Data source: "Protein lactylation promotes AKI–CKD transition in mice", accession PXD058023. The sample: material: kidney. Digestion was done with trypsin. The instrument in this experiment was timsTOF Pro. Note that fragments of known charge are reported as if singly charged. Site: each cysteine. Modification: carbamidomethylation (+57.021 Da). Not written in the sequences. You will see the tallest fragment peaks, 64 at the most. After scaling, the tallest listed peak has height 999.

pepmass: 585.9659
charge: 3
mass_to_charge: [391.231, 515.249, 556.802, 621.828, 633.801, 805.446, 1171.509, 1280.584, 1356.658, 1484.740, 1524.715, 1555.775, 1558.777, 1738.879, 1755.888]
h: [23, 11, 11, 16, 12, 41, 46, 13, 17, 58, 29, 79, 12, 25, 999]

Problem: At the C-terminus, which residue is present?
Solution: Residue: lysine (K).

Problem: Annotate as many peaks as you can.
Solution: 391.231: y3+, 515.249: b4+, 556.802: y10++, 633.801: b11++, 805.446: y7+, 1356.658: y12+, 1484.740: y13+, 1555.775: y14+, 1755.888: parent+

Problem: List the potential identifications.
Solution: K(lac)AQDEGHLSDIVPFK
Assignment confidence: fairly high

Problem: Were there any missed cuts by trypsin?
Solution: None.

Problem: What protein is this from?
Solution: Trifunctional enzyme subunit beta, mitochondrial (Hadhb, Q99JY0), residues 255 to 269.

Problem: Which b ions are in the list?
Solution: b4 and b11.